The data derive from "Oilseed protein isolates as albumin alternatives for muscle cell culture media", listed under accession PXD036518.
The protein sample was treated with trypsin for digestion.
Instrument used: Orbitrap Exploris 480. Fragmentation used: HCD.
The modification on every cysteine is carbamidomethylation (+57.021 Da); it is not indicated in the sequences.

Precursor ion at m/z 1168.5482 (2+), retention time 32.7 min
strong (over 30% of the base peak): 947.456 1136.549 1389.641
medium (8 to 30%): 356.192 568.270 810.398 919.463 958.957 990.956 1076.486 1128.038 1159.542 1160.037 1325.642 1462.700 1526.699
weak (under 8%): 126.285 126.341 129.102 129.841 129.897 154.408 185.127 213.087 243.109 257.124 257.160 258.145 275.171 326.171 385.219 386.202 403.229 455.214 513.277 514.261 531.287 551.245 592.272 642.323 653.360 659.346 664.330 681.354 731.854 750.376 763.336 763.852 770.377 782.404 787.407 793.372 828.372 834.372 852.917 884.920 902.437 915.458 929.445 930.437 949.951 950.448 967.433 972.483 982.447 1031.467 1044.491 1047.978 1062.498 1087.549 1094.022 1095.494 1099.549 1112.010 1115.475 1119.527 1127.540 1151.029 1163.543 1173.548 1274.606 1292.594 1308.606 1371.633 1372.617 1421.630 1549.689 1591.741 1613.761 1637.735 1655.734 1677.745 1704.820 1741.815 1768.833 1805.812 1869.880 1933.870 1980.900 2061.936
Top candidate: LAGNPDIEHPETM[Oxidation]QQQQQQK (confidence 0.99)
PTMs: oxidation on M13
Formula: C96H154N30O36S
Theoretical neutral mass: 2335.0863 Da
Precursor mass error: -1.9 ppm
Matched intensity: 88%
Bond coverage: 18 of 19
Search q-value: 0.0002
Residues the ladder does not order: P5-D6
Explained peaks: y1-H2O (129.102) | b2 (185.127) | internal-PD (213.087) | internal-AGN (243.109) | internal-QQ (257.124) | y2-H2O (257.160) | y2-NH3 (258.145) | y2 (275.171) | internal-PDI (326.171) | b4 (356.192) | y3-H2O (385.219) | y3-NH3 (386.202) | y3 (403.229) | internal-PDIE (455.214) | y4-H2O (513.277) | y4-NH3 (514.261) | y4 (531.287) | b6-NH3 (551.245) | b6 (568.270) | internal-PDIEH (592.272) | y5-NH3 (642.323) | a7 (653.360) | y5 (659.346) | b7-NH3 (664.330) | b7 (681.354) | y12-CH4SO++ (731.854) | y12++ (763.852) | y6-NH3 (770.377) | a8 (782.404) | y6 (787.407) | b8-NH3 (793.372) | b8 (810.398) | y13++ (828.372) | y14-CH4SO++ (852.917) | y14++ (884.920) | y7 (915.458) | a9 (919.463) | b9-H2O (929.445) | b9-NH3 (930.437) | b9 (947.456) | y16-CH4SO++ (958.957) | b17++ (967.433) | y16-NH3++ (982.447) | y16++ (990.956) | b18++ (1031.467) | y18-CH4SO++ (1044.491) | y17++ (1047.978) | y8 (1062.498) | y18++ (1076.486) | b19++ (1095.494) | y9-CH4SO (1099.549) | y19++ (1112.010) | precursor-CH4SO++ (1136.549) | precursor-H2O++ (1159.542) | precursor-NH3++ (1160.037) | y9 (1163.543) | b11 (1173.548) | b12 (1274.606) | y10 (1292.594) | y11-CH4SO (1325.642) | y11-H2O (1371.633) | y11-NH3 (1372.617) | y11 (1389.641) | b13 (1421.630) | y12-CH4SO (1462.700) | y12 (1526.699) | b14 (1549.689) | y13-CH4SO (1591.741) | b15-CH4SO (1613.761) | y13-H2O (1637.735) | y13 (1655.734) | b15 (1677.745) | y14-CH4SO (1704.820) | b16-CH4SO (1741.815) | y14 (1768.833) | b16 (1805.812) | b17 (1933.870) | y16 (1980.900) | b18 (2061.936)